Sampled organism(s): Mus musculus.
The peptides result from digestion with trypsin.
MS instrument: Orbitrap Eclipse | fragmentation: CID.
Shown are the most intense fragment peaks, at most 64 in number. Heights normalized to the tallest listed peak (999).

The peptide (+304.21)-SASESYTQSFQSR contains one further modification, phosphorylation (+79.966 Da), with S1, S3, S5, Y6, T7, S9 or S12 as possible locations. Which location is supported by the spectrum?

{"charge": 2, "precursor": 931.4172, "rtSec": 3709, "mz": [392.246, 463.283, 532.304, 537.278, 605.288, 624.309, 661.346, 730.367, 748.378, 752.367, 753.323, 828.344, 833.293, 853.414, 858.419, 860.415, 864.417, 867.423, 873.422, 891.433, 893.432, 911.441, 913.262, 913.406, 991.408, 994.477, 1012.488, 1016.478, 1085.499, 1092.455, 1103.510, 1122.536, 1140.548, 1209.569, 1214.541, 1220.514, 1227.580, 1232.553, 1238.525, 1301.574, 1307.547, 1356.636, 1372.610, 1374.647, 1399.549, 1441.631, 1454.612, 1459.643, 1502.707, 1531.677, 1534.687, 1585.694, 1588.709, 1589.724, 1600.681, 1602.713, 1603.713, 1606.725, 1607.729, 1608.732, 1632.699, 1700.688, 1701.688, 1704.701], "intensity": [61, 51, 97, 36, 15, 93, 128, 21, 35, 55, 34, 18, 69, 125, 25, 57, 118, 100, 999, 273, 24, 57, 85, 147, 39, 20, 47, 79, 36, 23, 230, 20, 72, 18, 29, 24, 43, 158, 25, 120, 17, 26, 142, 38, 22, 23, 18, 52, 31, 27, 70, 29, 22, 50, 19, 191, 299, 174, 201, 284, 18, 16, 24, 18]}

The modification sits at S3, so the peptide is (+304.21)-SAS(+79.97)ESYTQSFQSR. Ion evidence (b1 at 392.246, b2 at 463.283 and y11 at 1399.549) fits S3, not S1. A modification at S3 accounts for y9 at 1103.510 and y10 at 1232.553, whereas one at S5 does not. Agreement with y8 at 1016.478, y9 at 1103.510 and y10 at 1232.553 is found for S3 but not for Y6.

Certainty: almost certain
Interpreted peaks:
  1103.510 y9
  1232.553 y10
  1372.610 y12-H3PO4
  661.346 b4-H3PO4
  853.414 y7
  1301.574 y11-H3PO4
  532.304 b3-H3PO4
  624.309 y5
  1016.478 y8
  1140.548 b8-H3PO4
  392.246 b1
  911.441 b6-H3PO4
  752.367 y6
  463.283 b2
  1589.724 b12-H3PO4
  1012.488 b7-H3PO4
  1227.580 b9-H3PO4
  991.408 b6-H2O
  1374.647 b10-H3PO4
  1085.499 y9-H2O
  537.278 y4
  748.378 b5-H3PO4
  1502.707 b11-H3PO4
  1214.541 y10-H2O
  1238.525 b8
  1220.514 b8-H2O
  1092.455 b7-H2O
  1399.549 y11
  1600.681 b11
  1454.612 b10-H2O
  828.344 b5-H2O
  1307.547 b9-H2O